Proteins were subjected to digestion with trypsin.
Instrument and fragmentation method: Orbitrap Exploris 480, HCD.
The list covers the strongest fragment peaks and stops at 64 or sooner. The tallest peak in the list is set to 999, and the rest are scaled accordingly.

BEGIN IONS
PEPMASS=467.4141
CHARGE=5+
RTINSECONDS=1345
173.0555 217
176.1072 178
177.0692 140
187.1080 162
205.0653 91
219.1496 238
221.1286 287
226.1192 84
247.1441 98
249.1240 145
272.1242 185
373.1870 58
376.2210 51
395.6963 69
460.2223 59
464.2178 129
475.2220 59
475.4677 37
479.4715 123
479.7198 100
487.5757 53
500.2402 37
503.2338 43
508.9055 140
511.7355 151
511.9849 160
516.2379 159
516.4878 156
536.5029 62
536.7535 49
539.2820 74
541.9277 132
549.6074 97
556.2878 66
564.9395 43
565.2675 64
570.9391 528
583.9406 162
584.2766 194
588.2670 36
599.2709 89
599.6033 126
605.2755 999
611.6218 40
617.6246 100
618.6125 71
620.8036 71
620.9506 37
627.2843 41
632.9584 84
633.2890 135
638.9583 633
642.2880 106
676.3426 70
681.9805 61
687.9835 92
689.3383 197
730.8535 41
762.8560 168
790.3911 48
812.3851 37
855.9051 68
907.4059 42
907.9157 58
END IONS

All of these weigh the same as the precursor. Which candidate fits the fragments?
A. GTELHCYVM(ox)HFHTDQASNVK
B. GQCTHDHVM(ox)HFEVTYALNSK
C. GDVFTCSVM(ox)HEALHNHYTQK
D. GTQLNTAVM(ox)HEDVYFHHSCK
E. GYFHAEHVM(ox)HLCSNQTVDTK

Option C, GDVFTCSVM(ox)HEALHNHYTQK.

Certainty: 99%
Annotated peaks: {"b2+": 173.0555, "int. TC-CO": 177.0692, "int. SV": 187.1080, "int. TC": 205.0653, "int. VF-CO": 219.1496, "int. FT-CO": 221.1286, "y5+++": 226.1192, "int. VF": 247.1441, "int. FT": 249.1240, "b3+": 272.1242, "y3+": 376.2210, "y6++": 395.6963, "y12+++": 508.9055, "y4+": 539.2820, "y13+++": 541.9277, "y9++": 556.2878, "y14+++": 570.9391, "y15+++": 605.2755, "y10++": 620.8036, "y16+++": 638.9583, "y5+": 676.3426, "y17+++": 687.9835, "y11++": 689.3383, "y12-CH4SO++": 730.8535, "y12++": 762.8560, "y6+": 790.3911, "y13++": 812.3851, "y14++": 855.9051, "y15++": 907.4059, "y15++ 13C": 907.9157}